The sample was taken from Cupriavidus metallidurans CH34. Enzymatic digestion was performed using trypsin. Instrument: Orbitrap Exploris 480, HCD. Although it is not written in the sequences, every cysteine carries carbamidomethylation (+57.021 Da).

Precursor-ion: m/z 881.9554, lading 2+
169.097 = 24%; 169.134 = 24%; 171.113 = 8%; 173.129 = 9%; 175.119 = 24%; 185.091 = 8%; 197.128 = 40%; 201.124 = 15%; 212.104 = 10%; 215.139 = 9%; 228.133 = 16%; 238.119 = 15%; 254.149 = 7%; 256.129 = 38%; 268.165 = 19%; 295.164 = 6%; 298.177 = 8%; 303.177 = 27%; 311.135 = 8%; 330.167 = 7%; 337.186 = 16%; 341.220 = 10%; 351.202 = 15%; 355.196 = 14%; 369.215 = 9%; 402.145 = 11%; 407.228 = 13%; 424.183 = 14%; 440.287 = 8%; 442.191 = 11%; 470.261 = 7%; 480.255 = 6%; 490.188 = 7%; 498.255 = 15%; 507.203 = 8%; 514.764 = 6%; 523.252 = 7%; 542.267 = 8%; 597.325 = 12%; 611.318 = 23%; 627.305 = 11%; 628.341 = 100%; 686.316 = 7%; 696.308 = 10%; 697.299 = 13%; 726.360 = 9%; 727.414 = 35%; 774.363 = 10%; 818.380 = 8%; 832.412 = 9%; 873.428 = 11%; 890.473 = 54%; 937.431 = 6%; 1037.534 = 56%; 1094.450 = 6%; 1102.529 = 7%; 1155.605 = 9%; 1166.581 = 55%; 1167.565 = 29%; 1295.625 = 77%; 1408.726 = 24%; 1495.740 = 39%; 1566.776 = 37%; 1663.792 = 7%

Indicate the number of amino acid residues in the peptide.
The peptide is 15 residues long.

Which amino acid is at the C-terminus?
Residue: arginine (R).

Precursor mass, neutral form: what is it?
Evaluating 2 × (m/z − 1.00728) gives 1761.896 Da.

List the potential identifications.
VPASLEEFYVPVEQR
ID confidence: 0.99

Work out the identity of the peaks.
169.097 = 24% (int PA); 169.134 = 24% (a2); 171.113 = 8% (none); 173.129 = 9% (int SL-CO); 175.119 = 24% (y1); 185.091 = 8% (none); 197.128 = 40% (b2); 201.124 = 15% (int SL); 212.104 = 10% (none); 215.139 = 9% (none); 228.133 = 16% (none); 238.119 = 15% (int PAS-H2O); 254.149 = 7% (none); 256.129 = 38% (int PAS); 268.165 = 19% (b3); 295.164 = 6% (none); 298.177 = 8% (none); 303.177 = 27% (y2); 311.135 = 8% (none); 330.167 = 7% (int SLE); 337.186 = 16% (b4-H2O); 341.220 = 10% (none); 351.202 = 15% (none); 355.196 = 14% (b4); 369.215 = 9% (int PASL); 402.145 = 11% (none); 407.228 = 13% (none); 424.183 = 14% (none); 440.287 = 8% (none); 442.191 = 11% (none); 470.261 = 7% (none); 480.255 = 6% (none); 490.188 = 7% (none); 498.255 = 15% (int PASLE); 507.203 = 8% (none); 514.764 = 6% (none); 523.252 = 7% (none); 542.267 = 8% (none); 597.325 = 12% (b6); 611.318 = 23% (y5-NH3); 627.305 = 11% (none); 628.341 = 100% (y5); 686.316 = 7% (none); 696.308 = 10% (none); 697.299 = 13% (none); 726.360 = 9% (b7); 727.414 = 35% (y6); 774.363 = 10% (none); 818.380 = 8% (none); 832.412 = 9% (y14++); 873.428 = 11% (b8); 890.473 = 54% (y7); 937.431 = 6% (none); 1037.534 = 56% (y8); 1094.450 = 6% (none); 1102.529 = 7% (none); 1155.605 = 9% (none); 1166.581 = 55% (y9); 1167.565 = 29% (none); 1295.625 = 77% (y10); 1408.726 = 24% (y11); 1495.740 = 39% (y12); 1566.776 = 37% (y13); 1663.792 = 7% (none)